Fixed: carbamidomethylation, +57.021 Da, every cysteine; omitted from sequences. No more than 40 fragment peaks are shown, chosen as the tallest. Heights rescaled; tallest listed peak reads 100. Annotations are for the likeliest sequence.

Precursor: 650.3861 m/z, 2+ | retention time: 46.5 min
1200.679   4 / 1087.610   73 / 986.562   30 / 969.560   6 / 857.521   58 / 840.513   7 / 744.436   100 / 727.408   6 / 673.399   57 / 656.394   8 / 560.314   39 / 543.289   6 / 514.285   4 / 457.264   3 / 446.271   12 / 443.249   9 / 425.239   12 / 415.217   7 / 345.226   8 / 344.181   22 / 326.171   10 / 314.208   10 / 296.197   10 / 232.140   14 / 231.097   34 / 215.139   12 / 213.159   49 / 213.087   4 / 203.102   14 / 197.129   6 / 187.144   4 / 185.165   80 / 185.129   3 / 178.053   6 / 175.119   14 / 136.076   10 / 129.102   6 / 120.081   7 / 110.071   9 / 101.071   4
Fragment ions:
- y1 +R, 175.119
- y2 +G, 232.140
- y3 +I, 345.226
- y4 +T, 446.271
- y5 +N, 560.314
- y6 +L, 673.399
- y7 +A, 744.436
- y8 +L, 857.521
- y9 +E, 986.562
- y10 +T, 1087.610
- b2 +VL, 213.159
- b3 +T, 314.208
- b4 +E, 443.249
- y5-NH3, 543.289
- y7-NH3, 727.408
- b3-H2O, 296.197
- b4-H2O, 425.239
- a2, 185.165
- LA internal, 185.129
- LT-CO internal, 187.144
- LT-H2O internal, 197.129
- TE-CO internal, 203.102
- TE-H2O internal, 213.087
- LT internal, 215.139
- TE internal, 231.097
- LTE-H2O internal, 326.171
- LTE internal, 344.181
- TELA internal, 415.217
- LTEL internal, 457.264
Candidate peptides:
1) VLTELALNTIGR, 0.99
Precursor error: +1.4 ppm; Explained intensity: 91%; Bonds covered: 10 of 11; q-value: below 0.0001; Species: Amycolatopsis mediterranei; Stretches of unproven order: V1-L2

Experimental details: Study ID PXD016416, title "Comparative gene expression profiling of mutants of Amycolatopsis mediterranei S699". The biological source of the sample is Amycolatopsis mediterranei S699. Cells lysed in SDS/DTT buffer with heat-freeze cycles and bead beating, acetone/TCA precipitation, trypsin digestion (in-solution or in-gel), nanoLC C18 reversed-phase with data-dependent MS/MS on an Orbitrap. The sample: material: cells. Digestion protease: trypsin. The instrument in this experiment was Q Exactive.